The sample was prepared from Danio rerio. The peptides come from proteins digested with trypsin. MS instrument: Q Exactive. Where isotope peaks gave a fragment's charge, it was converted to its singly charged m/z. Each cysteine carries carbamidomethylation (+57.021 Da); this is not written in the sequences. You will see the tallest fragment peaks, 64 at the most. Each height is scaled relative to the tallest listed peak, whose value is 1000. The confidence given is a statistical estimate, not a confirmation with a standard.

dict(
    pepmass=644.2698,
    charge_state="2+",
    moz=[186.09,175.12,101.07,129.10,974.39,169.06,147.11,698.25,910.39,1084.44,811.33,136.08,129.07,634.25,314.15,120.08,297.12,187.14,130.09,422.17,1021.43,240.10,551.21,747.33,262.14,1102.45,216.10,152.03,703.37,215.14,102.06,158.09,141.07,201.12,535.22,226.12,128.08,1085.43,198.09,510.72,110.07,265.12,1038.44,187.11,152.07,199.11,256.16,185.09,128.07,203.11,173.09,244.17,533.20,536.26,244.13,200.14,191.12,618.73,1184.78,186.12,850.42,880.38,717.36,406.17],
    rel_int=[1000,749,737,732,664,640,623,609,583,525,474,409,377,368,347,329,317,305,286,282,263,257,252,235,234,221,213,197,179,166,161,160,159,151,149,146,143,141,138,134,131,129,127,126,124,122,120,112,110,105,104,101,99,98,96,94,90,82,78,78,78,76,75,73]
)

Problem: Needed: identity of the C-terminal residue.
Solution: K, lysine.

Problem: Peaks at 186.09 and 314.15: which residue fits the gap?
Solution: For a gap of 128.06, the match is glutamine (Q), with residue mass 128.06.

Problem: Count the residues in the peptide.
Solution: Length: 10 residues.

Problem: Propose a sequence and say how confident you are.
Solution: GQQYIM(ox)ECDK
Match confidence: high, 99%
Next best: none found

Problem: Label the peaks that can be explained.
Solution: 101.07 Q immonium, 102.06 E immonium, 129.10 y1-H2O, 130.09 y1-NH3, 136.08 Y immonium, 147.11 y1, 158.09 a2, 169.06 b2-NH3, 186.09 b2, 244.13 y2-H2O, 262.14 y2, 297.12 b3-NH3, 314.15 b3, 406.17 y6 2+, 422.17 y3, 533.20 y4-H2O, 551.21 y4, 634.25 y5-CH4SO, 698.25 y5, 811.33 y6, 910.39 y7-CH4SO, 974.39 y7, 1084.44 y8-H2O, 1085.43 y8-NH3, 1102.45 y8

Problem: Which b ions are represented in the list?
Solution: b2 and b3.

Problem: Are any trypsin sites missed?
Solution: None were missed.

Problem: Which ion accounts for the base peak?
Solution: For m/z 186.09, the assignment is b2: the first 2 residues (GQ), charge 1+.

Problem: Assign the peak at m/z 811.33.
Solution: The peak at m/z 811.33 belongs to y6, i.e. the last 6 residues (IMECDK), charge 1+.